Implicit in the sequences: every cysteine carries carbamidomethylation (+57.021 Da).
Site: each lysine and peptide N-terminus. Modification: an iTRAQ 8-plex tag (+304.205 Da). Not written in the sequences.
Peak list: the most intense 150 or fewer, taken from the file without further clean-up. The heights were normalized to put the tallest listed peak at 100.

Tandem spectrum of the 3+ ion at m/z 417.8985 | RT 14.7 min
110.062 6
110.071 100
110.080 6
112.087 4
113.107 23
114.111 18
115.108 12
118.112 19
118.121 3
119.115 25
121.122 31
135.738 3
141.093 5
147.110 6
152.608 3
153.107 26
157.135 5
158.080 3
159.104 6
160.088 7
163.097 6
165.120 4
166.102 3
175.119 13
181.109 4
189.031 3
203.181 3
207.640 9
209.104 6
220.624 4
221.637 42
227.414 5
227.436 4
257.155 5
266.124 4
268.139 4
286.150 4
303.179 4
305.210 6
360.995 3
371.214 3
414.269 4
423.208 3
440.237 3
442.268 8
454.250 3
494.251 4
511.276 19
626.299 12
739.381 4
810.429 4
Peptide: HALDAHQR
Assignment confidence: 99%
PTMs: only the fixed ones | Formula: C46[13C]7H86N19[15N]O15 | Monoisotopic mass: 1250.6787 Da | Error: -4.0 ppm | Cleavages seen: 7 of 7 | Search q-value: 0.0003 | From protein: V-type proton ATPase subunit F (ATP6V1F, A0A452DWZ4) | Position in protein: 76-83 | Organism: Capra hircus | Neutral mass: 1250.674 Da
Assigned peaks:
110.071  imm. H
112.087  imm. R-NH3
113.107  tag reporter
114.111  tag reporter
115.108  tag reporter
118.112  tag reporter
118.121  tag reporter
119.115  tag reporter
121.122  tag reporter
175.119  y1
181.109  internal AH-CO
209.104  internal AH
220.624  y3^2+
221.637  b1^2+
257.155  b2^2+
266.124  internal HQ
286.150  y2-NH3
303.179  y2
371.214  b4^2+
414.269  a1
423.208  y3-NH3
440.237  y3
442.268  b1
494.251  y4-NH3
511.276  y4
626.299  y5
739.381  y6
810.429  y7

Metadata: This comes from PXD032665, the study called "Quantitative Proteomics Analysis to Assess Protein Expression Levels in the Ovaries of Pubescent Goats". Species sampled: Capra hircus. The protein sample was treated with trypsin for digestion. Instrument used: Q Exactive HF.